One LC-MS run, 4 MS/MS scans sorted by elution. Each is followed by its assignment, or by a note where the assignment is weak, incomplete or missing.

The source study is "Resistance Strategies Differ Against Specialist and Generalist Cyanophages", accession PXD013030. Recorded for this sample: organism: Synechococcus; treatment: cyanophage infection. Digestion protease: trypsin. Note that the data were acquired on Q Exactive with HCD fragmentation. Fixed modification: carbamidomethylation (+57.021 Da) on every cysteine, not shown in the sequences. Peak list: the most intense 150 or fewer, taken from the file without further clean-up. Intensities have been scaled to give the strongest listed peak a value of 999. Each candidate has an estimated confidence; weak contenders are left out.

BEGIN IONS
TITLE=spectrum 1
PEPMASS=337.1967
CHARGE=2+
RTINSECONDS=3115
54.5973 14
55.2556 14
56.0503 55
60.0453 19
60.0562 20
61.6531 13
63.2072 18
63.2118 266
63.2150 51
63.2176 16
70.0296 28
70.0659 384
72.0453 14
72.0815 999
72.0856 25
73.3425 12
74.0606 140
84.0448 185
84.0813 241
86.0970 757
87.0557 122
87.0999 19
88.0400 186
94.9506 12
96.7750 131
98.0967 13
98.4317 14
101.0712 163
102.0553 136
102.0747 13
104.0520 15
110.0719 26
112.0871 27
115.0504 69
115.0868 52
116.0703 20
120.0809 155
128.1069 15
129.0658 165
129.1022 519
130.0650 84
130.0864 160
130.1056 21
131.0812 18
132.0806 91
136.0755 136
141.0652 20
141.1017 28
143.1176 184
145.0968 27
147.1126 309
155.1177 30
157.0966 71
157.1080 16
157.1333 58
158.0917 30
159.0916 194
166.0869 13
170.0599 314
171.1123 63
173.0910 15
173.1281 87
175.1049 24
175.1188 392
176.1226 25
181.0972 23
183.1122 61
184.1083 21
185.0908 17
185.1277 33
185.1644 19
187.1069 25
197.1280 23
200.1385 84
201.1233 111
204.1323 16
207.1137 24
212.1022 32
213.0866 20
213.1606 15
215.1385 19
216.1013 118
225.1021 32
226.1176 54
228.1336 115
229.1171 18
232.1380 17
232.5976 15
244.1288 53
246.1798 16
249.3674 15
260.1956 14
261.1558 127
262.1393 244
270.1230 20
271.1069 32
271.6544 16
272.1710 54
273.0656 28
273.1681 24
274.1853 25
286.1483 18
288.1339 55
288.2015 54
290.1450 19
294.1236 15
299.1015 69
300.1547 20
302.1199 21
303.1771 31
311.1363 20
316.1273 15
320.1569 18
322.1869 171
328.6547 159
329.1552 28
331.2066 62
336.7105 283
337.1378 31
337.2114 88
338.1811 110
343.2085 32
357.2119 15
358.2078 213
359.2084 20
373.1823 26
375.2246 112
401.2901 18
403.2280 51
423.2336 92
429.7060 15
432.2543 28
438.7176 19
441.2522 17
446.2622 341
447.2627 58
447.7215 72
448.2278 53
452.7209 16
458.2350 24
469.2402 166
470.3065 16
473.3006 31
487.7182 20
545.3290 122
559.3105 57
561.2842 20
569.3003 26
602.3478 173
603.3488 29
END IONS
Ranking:
1) AGVEGIK, probability 80%
Marked peaks: 147.1126 = y1; 260.1956 = y2; 446.2622 = y4; 545.3290 = y5; 273.1681 = y5^2+; 602.3478 = y6; 129.0658 = b2; 228.1336 = b3; 129.1022 = y1-H2O; 130.0864 = y1-NH3; 101.0712 = a2; 200.1385 = a3; 300.1547 = EGI internal; 72.0815 = immonium V; 84.0448 = immonium E-H2O; 84.0813 = immonium K-NH3; 86.0970 = immonium L/I; 102.0553 = immonium E; 87.0999 = immonium L/I iso1; 102.0747 = a2 iso1; 130.1056 = y1-H2O iso1; 447.2627 = y4 iso1; 603.3488 = y6 iso1

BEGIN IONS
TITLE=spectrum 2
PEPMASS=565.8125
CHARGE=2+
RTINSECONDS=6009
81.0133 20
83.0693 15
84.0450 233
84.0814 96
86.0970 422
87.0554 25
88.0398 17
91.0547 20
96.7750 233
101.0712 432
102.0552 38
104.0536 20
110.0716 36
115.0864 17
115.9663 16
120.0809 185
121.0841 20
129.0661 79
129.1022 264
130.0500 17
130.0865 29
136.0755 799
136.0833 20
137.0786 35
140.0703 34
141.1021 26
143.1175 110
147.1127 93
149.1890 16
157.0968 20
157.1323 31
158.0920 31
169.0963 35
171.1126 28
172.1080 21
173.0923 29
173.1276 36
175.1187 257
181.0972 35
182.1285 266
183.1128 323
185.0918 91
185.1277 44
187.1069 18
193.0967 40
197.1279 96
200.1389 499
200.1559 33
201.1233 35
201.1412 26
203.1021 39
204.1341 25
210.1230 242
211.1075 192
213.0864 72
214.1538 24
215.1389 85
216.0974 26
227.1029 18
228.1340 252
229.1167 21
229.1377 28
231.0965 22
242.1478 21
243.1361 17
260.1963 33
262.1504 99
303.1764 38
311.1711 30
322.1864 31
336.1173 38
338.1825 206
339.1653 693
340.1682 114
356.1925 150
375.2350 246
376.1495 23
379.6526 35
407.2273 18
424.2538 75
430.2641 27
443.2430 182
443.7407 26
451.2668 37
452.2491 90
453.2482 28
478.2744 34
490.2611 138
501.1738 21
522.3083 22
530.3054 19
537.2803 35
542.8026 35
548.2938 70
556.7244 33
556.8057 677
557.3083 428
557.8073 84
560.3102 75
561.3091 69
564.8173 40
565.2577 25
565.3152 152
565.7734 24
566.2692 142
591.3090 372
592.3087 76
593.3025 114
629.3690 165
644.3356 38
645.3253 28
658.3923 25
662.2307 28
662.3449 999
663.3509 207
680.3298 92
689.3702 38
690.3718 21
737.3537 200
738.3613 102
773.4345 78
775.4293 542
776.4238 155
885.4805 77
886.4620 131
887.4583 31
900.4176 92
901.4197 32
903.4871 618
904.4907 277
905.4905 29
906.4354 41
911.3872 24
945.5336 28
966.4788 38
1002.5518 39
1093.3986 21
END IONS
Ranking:
1) QVQIATDISR, probability 99%
Precursor error: +1.2 ppm; Matched intensity: 63%; Bonds covered: 9 of 9
Marked peaks: 175.1187 = y1; 262.1504 = y2; 375.2350 = y3; 490.2611 = y4; 591.3090 = y5; 662.3449 = y6; 775.4293 = y7; 903.4871 = y8; 452.2491 = y8^2+; 1002.5518 = y9; 228.1340 = b2; 356.1925 = b3; 158.0920 = y1-NH3; 644.3356 = y6-H2O; 645.3253 = y6-NH3; 885.4805 = y8-H2O; 886.4620 = y8-NH3; 443.2430 = y8-H2O^2+; 210.1230 = b2-H2O; 211.1075 = b2-NH3; 338.1825 = b3-H2O; 339.1653 = b3-NH3; 451.2668 = b4-H2O; 101.0712 = a1; 200.1389 = a2; 556.8057 = parent-H2O^2+; 157.1323 = IA-CO internal; 173.0923 = AT internal; 173.1276 = IS-CO internal; 183.1128 = IS-H2O internal; 185.1277 = IA internal; 201.1233 = IS internal; 214.1538 = QI-CO internal; 229.1167 = DI internal; 242.1478 = QI internal; 84.0450 = immonium Q-NH3; 86.0970 = immonium L/I; 88.0398 = immonium D; 201.1412 = a2 iso1; 229.1377 = b2 iso1; 340.1682 = b3-NH3 iso1; 443.7407 = y8-H2O^2+ iso1; 557.3083 = parent-H2O^2+ iso1; 557.8073 = parent-H2O^2+ iso2; 592.3087 = y5 iso1; 663.3509 = y6 iso1; 887.4583 = y8-NH3 iso1; 904.4907 = y8 iso1; 905.4905 = y8 iso2

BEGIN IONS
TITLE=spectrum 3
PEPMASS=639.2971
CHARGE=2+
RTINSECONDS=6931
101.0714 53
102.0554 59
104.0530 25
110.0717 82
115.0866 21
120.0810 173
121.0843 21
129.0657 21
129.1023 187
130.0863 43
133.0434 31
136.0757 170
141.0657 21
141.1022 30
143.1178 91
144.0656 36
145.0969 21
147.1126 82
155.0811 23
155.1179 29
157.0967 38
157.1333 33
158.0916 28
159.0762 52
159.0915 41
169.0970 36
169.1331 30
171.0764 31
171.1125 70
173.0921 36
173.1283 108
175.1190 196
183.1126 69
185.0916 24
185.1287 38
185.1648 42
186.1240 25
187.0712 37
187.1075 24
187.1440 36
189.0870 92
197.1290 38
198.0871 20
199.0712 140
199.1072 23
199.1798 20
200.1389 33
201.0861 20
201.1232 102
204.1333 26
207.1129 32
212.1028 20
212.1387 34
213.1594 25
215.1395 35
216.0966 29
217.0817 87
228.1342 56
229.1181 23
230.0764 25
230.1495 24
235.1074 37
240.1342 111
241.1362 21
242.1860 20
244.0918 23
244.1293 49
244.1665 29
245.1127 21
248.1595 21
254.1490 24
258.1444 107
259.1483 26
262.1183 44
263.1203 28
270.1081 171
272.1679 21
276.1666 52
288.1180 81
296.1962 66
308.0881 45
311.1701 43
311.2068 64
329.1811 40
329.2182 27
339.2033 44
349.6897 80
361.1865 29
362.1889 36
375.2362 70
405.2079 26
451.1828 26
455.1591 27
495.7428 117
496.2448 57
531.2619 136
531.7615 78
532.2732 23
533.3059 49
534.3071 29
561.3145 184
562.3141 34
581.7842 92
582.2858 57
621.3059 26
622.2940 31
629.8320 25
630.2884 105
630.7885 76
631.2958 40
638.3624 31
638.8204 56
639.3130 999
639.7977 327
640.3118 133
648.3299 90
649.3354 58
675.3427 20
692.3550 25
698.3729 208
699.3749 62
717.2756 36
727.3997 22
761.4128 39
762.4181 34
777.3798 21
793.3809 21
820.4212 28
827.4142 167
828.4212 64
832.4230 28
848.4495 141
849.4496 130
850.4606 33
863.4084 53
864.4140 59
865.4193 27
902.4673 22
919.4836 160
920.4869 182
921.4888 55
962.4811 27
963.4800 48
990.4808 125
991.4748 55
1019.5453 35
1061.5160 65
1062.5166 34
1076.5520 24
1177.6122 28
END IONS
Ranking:
1) DTAYEHWVTR, probability 99%
Precursor error: -3.1 ppm; Matched intensity: 32%; Bonds covered: 9 of 9
Marked peaks: 175.1190 = y1; 276.1666 = y2; 375.2362 = y3; 561.3145 = y4; 698.3729 = y5; 349.6897 = y5^2+; 827.4142 = y6; 990.4808 = y7; 495.7428 = y7^2+; 1061.5160 = y8; 531.2619 = y8^2+; 581.7842 = y9^2+; 217.0817 = b2; 288.1180 = b3; 451.1828 = b4; 158.0916 = y1-NH3; 405.2079 = y6-H2O^2+; 199.0712 = b2-H2O; 270.1081 = b3-H2O; 189.0870 = a2; 630.2884 = parent-H2O^2+; 102.0554 = immonium E; 110.0717 = immonium H; 136.0757 = immonium Y; 159.0915 = immonium W; 496.2448 = y7^2+ iso1; 531.7615 = y8^2+ iso1; 562.3141 = y4 iso1; 582.2858 = y9^2+ iso1; 630.7885 = parent-H2O^2+ iso1; 631.2958 = parent-H2O^2+ iso2; 699.3749 = y5 iso1; 828.4212 = y6 iso1; 1062.5166 = y8 iso1

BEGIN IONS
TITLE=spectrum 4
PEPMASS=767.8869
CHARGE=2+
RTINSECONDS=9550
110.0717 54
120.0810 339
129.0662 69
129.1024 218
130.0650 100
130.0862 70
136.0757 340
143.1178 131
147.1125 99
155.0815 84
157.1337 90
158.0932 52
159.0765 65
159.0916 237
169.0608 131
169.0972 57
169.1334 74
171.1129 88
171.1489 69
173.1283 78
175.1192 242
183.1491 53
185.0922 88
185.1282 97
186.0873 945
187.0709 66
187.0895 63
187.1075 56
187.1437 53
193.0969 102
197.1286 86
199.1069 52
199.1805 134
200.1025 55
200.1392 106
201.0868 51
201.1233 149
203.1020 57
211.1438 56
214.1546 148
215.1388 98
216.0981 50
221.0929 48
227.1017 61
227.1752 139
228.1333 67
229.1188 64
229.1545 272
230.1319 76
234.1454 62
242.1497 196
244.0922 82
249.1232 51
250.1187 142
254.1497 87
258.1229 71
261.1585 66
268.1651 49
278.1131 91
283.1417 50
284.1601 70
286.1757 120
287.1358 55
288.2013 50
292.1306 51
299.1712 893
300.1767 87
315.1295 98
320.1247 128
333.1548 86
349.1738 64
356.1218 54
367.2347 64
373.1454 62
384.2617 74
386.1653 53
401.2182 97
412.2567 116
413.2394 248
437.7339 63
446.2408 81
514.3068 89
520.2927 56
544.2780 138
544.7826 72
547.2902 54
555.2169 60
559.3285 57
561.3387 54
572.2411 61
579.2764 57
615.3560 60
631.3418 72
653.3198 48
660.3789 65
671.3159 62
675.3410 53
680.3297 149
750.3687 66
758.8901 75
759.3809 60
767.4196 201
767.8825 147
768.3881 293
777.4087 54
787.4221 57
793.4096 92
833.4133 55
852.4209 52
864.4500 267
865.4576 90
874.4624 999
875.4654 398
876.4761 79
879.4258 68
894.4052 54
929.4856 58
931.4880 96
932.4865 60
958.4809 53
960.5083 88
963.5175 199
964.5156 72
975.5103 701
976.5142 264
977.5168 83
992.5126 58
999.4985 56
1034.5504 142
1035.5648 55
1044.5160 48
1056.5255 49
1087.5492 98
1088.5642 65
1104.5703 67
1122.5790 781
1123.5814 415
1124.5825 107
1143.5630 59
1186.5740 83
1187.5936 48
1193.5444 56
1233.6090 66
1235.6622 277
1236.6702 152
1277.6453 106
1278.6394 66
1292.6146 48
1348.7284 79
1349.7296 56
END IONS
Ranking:
1) WADQAVAITMVDSK, probability 90%
Precursor error: +6.2 ppm; Matched intensity: 15%; Bonds covered: 11 of 13
Marked peaks: 147.1125 = y1; 234.1454 = y2; 349.1738 = y3; 579.2764 = y5; 680.3297 = y6; 793.4096 = y7; 864.4500 = y8; 963.5175 = y9; 1034.5504 = y10; 1277.6453 = y12; 258.1229 = b2; 373.1454 = b3; 572.2411 = b5; 671.3159 = b6; 1186.5740 = b11; 129.1024 = y1-H2O; 130.0862 = y1-NH3; 555.2169 = b5-NH3; 230.1319 = a2; 758.8901 = parent-H2O^2+; 759.3809 = parent-NH3^2+; 767.8825 = parent^2+; 159.0916 = immonium W; 865.4576 = y8 iso1; 964.5156 = y9 iso1; 1278.6394 = y12 iso1